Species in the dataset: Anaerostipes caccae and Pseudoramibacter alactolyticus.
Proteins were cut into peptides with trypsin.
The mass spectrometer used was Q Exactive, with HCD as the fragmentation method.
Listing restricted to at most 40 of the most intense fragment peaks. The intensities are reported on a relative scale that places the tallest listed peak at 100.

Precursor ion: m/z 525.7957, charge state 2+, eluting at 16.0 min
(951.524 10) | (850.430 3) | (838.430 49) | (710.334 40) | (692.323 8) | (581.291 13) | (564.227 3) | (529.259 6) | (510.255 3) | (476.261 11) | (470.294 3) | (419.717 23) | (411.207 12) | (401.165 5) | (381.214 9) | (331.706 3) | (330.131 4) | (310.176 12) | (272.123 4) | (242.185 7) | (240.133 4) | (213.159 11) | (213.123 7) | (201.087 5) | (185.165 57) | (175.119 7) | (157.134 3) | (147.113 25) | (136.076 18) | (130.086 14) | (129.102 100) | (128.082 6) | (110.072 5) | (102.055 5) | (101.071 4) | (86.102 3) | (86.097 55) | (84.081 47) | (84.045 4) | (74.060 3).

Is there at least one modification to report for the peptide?
No, none to report.

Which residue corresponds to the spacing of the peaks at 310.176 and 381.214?
gap=71.038; residue=alanine (A); residue mass=71.037

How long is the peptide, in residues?
Length: 9 residues.

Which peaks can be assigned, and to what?
147.113 y1 +K
310.176 y2 +Y
381.214 y3 +A
510.255 y4 +E
581.291 y5 +A
710.334 y6 +E
838.430 y7 +K
419.717 y7(2+)
476.261 y8(2+) +L
213.159 b2 +VL
470.294 b4 +KE
129.102 y1-18
130.086 y1-17
692.323 y6-18
411.207 y7-17(2+)
185.165 a2
201.087 EA internal
242.185 LK internal
272.123 AEA internal
330.131 EAE internal
401.165 EAEA internal
84.045 Imm-E-18
84.081 Imm-K-17
86.097 Imm-L/I
102.055 Imm-E
136.076 Imm-Y

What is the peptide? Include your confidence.
VLKEAEAYK
Conf.: very high

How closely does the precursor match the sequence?
The theoretical m/z is 525.7951, which gives an error of +1.1 ppm.

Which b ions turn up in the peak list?
b2 and b4.